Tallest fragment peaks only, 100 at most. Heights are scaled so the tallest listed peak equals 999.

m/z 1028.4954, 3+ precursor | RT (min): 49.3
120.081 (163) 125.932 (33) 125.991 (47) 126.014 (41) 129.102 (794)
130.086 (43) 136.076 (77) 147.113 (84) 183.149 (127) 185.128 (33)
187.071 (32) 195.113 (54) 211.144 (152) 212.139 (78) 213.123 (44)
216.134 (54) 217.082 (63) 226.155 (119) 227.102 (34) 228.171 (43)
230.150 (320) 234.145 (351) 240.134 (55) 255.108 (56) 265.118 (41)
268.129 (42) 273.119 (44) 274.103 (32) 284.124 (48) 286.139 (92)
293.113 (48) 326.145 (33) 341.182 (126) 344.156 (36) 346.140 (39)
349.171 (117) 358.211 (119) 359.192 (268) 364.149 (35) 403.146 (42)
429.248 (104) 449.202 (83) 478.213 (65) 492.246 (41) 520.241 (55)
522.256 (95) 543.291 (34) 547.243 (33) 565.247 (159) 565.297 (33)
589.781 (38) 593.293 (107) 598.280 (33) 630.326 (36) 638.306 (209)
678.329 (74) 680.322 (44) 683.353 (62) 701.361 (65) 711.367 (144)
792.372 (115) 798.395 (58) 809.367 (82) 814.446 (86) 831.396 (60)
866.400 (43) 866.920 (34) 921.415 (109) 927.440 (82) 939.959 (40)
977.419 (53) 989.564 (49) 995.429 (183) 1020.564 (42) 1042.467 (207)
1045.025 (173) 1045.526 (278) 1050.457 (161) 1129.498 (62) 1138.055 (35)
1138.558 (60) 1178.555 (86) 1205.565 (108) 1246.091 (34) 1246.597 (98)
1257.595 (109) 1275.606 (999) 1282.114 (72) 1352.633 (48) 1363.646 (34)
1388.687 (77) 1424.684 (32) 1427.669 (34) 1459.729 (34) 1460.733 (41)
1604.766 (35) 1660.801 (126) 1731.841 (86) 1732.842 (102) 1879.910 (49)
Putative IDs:
  TKEYASEGEPLFAGGSAIPKEENLSEDSK (prob. 99%)
Mods: none
Precursor error: +0.8 ppm
Explained intensity: 81%
Bonds covered: 23 of 28
From protein: Sex comb on midleg-like protein 2 (SCML2, Q9UQR0)
Matched peaks:
- y11+, 1275.606
- y1-H2O+, 129.102
- y2+, 234.145
- b2+, 230.150
- y20++ M+1, 1045.526
- b3+, 359.192
- y11++, 638.306
- b9+, 995.429
- y20++, 1045.025
- imm F, 120.081
- y9+, 1050.457
- y5+, 565.247
- internal PL, 211.144
- internal PKEENL, 711.367
- internal PL-CO, 183.149
- y16+, 1660.801
- b3-H2O+, 341.182
- internal PK, 226.155
- internal PLF, 358.211
- y3+, 349.171
- y7+, 792.372
- y11-H2O+, 1257.595
- y8+, 921.415
- b11+, 1205.565
- b5+, 593.293
- internal PLFA, 429.248
- y17+ M+1, 1732.842
- y24++ M+1, 1246.597
- b4+, 522.256
- y10+, 1178.555
- y17+, 1731.841
- y1+, 147.113
- b7+, 809.367
- b2-H2O+, 212.139
- imm Y, 136.076
- y12+, 1388.687
- y6+, 678.329
- y4+, 478.213
- internal SE, 217.082
- y22++ M+1, 1138.558
- y2-H2O+, 216.134
- b9-H2O+, 977.419
- internal EY, 293.113
- b12+, 1352.633
- internal GEP, 284.124
- b6+, 680.322
- b2-NH3+, 213.123
- internal AGGS, 273.119
- y1-NH3+, 130.086
- internal SEGE, 403.146
- y13+ M+1, 1460.733
- internal EY-CO, 265.118
- internal KEYA, 492.246
- y18++, 939.959
- internal EYA-H2O, 346.140
- y10++, 589.781
- internal EYA, 364.149
- y22++, 1138.055
- y13+, 1459.729
- internal PLFAGG, 543.291
- y24++, 1246.091
- y27++, 1427.669
- internal EP, 227.102
- internal PKEEN, 598.280
- internal AI, 185.128
- a5+, 565.297
- internal EG, 187.071
- internal SEG, 274.103

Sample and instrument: The sample analysed here came from Homo sapiens. The sample: strain: DG75; material: Burkitt lymphoma cells; extract: phosphotyrosine enrichment; method: Q Exactive LC-MS/MS. Cleavage enzyme: trypsin. Precursor fragmentation: HCD.